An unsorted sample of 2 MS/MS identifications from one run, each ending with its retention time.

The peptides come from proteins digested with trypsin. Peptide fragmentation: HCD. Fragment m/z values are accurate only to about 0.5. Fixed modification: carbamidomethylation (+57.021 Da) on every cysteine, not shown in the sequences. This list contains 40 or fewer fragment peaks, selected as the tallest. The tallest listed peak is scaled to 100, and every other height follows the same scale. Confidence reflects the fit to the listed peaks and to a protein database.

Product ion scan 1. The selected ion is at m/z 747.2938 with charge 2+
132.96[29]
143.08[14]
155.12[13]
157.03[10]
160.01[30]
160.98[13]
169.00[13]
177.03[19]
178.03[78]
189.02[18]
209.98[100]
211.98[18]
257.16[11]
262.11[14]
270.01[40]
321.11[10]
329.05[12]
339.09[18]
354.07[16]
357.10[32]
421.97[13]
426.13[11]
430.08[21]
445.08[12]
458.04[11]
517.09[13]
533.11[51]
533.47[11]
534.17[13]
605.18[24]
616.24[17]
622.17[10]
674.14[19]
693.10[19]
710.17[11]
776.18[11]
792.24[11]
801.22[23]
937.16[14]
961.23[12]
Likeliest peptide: VGGACCPVCPGDSTG
How sure: 99%
Interpreted peaks:
132.96[29] = n/a
143.08[14] = n/a
155.12[13] = n/a
157.03[10] = b2
160.01[30] = y2-NH3
160.98[13] = n/a
169.00[13] = n/a
177.03[19] = y2
178.03[78] = n/a
189.02[18] = n/a
209.98[100] = n/a
211.98[18] = n/a
257.16[11] = a4
262.11[14] = n/a
270.01[40] = n/a
321.11[10] = n/a
329.05[12] = n/a
339.09[18] = n/a
354.07[16] = n/a
357.10[32] = n/a
421.97[13] = n/a
426.13[11] = n/a
430.08[21] = n/a
445.08[12] = b5
458.04[11] = n/a
517.09[13] = n/a
533.11[51] = y6
533.47[11] = n/a
534.17[13] = n/a
605.18[24] = b6
616.24[17] = n/a
622.17[10] = n/a
674.14[19] = a7
693.10[19] = y7
710.17[11] = n/a
776.18[11] = n/a
792.24[11] = y8
801.22[23] = b8
937.16[14] = n/a
961.23[12] = b9
Eluted at 30.1 min

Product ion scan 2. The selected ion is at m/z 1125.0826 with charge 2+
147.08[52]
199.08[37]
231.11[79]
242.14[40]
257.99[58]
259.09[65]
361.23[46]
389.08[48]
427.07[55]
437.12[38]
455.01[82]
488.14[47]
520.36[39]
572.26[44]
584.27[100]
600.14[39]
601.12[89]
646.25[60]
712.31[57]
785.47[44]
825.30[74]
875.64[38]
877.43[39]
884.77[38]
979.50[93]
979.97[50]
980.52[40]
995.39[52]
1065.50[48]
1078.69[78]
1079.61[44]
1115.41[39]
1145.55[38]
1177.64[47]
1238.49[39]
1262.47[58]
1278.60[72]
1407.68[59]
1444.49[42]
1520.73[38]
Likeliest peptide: QITEEQLETVVADFSGLLEK
How sure: 99%
Interpreted peaks:
147.08[52] = y1
199.08[37] = n/a
231.11[79] = n/a
242.14[40] = b2
257.99[58] = n/a
259.09[65] = n/a
361.23[46] = n/a
389.08[48] = y3
427.07[55] = n/a
437.12[38] = n/a
455.01[82] = n/a
488.14[47] = n/a
520.36[39] = n/a
572.26[44] = n/a
584.27[100] = b5-NH3
600.14[39] = n/a
601.12[89] = b5
646.25[60] = y6
712.31[57] = b6-NH3
785.47[44] = n/a
825.30[74] = b7-NH3 or y15++
875.64[38] = n/a
877.43[39] = n/a
884.77[38] = n/a
979.50[93] = y9
979.97[50] = n/a
980.52[40] = n/a
995.39[52] = n/a
1065.50[48] = n/a
1078.69[78] = y10
1079.61[44] = y10 isotope
1115.41[39] = n/a
1145.55[38] = n/a
1177.64[47] = y11
1238.49[39] = n/a
1262.47[58] = n/a
1278.60[72] = y12
1407.68[59] = y13
1444.49[42] = n/a
1520.73[38] = y14
Eluted at 117.6 min